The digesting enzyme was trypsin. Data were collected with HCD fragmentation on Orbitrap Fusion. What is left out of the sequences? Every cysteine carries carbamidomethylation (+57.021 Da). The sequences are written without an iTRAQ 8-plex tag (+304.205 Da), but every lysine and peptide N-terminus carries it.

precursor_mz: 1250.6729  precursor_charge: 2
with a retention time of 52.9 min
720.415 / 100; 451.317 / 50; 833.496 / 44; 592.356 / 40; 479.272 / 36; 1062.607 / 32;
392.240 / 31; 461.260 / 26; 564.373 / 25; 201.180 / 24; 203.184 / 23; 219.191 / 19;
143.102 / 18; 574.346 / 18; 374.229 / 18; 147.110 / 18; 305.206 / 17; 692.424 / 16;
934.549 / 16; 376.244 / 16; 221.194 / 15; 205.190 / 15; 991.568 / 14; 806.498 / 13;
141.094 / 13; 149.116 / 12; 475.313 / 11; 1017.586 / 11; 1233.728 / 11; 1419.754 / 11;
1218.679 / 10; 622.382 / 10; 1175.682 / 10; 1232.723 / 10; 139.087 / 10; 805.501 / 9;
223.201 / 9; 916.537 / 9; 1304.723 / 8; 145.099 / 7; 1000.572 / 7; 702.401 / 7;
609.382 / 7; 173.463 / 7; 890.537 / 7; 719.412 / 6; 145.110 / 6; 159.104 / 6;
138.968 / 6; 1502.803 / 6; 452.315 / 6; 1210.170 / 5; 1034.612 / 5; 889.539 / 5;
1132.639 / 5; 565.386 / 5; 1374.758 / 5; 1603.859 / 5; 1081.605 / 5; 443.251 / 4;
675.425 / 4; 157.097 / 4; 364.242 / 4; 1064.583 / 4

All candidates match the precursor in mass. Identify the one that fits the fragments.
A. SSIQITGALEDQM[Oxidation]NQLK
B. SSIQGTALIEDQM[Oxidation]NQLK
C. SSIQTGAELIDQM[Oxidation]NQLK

Option: A; peptide: SSIQITGALEDQM[Oxidation]NQLK.

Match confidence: confident, 99%
Fragment assignments:
451.317	y1
806.498	y4
1081.605	y6
392.240	b1
479.272	b2
592.356	b3
720.415	b4
833.496	b5
934.549	b6
991.568	b7
1062.607	b8
1175.682	b9
1304.723	b10
1419.754	b11
675.425	y3-NH3
889.539	y5-CH4SO
1017.586	y6-CH4SO
1502.803	y11-CH4SO
1603.859	y12-CH4SO
461.260	b2-H2O
574.346	b3-H2O
702.401	b4-H2O
916.537	b6-H2O
364.242	a1
692.424	a4
805.501	a5
1034.612	a8
1218.679	p-CH4SO++